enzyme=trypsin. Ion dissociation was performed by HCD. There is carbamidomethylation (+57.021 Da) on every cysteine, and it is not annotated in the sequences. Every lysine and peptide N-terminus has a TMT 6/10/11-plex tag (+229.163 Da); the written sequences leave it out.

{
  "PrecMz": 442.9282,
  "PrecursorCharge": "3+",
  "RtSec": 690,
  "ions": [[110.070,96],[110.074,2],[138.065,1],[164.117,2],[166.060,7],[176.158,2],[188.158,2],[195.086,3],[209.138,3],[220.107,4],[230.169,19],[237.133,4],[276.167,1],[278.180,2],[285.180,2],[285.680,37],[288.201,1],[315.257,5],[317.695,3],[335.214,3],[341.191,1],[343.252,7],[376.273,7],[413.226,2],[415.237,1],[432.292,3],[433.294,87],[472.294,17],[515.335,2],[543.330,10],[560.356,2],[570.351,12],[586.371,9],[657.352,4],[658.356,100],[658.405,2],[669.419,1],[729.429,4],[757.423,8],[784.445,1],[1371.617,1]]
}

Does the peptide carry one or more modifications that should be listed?
No modification to report.

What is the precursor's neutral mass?
A neutral mass of 1325.763 Da follows from (m/z − 1.00728) × 3.

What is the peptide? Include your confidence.
LEADVHGK (99%)

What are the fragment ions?
376.273 y1, 433.294 y2, 570.351 y3, 285.680 y3++, 669.419 y4, 335.214 y4++, 784.445 y5, 343.252 b1, 472.294 b2, 543.330 b3, 658.356 b4, 757.423 b5, 315.257 a1, 515.335 a3, 729.429 a5, 195.086 int HG, 209.138 int VH-CO, 237.133 int VH, 110.070 imm. H, 230.169 intact tag

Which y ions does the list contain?
y1, y2, y3, y4 and y5.

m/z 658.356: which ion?
You are looking at b4 at m/z 658.356, which corresponds to the first 4 residues (LEAD), charge 1+.

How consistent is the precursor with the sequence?
The calculated m/z equals 442.9309; accordingly, the error equals -6.1 ppm.